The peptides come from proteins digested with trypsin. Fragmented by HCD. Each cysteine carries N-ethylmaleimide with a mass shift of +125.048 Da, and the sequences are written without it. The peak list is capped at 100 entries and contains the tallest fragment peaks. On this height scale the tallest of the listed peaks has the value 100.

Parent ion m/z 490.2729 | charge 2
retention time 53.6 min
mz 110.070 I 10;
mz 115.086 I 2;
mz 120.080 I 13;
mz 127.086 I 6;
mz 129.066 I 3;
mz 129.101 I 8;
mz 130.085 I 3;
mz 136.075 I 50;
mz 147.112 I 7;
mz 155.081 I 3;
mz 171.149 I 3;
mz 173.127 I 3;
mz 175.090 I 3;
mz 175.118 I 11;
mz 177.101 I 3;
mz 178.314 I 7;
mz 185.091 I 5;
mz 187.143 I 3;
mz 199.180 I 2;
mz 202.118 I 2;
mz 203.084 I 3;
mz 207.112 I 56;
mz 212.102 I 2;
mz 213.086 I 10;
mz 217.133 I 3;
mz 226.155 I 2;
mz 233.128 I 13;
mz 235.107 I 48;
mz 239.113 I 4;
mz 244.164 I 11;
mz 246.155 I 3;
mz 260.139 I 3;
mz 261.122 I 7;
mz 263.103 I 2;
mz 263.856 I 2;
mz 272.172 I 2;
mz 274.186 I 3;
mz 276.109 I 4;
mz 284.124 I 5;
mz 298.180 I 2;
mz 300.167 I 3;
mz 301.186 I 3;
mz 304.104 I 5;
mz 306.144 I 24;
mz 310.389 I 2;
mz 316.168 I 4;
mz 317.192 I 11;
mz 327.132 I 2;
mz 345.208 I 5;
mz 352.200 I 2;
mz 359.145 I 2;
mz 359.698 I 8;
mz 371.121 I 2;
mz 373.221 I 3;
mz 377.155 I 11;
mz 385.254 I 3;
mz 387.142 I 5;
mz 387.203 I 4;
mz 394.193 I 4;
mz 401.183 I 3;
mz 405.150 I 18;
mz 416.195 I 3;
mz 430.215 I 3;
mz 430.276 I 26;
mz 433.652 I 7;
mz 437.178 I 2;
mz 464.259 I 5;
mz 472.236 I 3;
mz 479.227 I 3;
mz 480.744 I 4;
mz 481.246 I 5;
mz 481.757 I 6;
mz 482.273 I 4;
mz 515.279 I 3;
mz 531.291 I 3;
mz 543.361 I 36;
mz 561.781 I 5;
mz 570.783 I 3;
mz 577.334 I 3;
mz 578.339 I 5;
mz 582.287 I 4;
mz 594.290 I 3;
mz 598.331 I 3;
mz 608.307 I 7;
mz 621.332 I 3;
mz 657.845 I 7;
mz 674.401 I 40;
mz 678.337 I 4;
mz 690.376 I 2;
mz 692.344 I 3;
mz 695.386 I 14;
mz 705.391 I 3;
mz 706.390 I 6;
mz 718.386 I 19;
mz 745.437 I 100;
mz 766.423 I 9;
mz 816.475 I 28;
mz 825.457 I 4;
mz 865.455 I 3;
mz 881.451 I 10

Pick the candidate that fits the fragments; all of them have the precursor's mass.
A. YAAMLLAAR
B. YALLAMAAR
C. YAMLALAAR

Option A, YAAMLLAAR.

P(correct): 0.99
Ion assignments:
- imm Y, 136.08
- AM-CO internal, 175.09
- y1, 175.12
- AM internal, 203.08
- a2, 207.11
- b2, 235.11
- y2, 246.16
- y3-NH3, 300.17
- b3, 306.14
- AML internal, 316.17
- y3, 317.19
- y7^2, 373.22
- AAML internal, 387.20
- y4, 430.28
- p-NH3^2, 481.76
- y5, 543.36
- y6, 674.40
- y7, 745.44
- y8, 816.48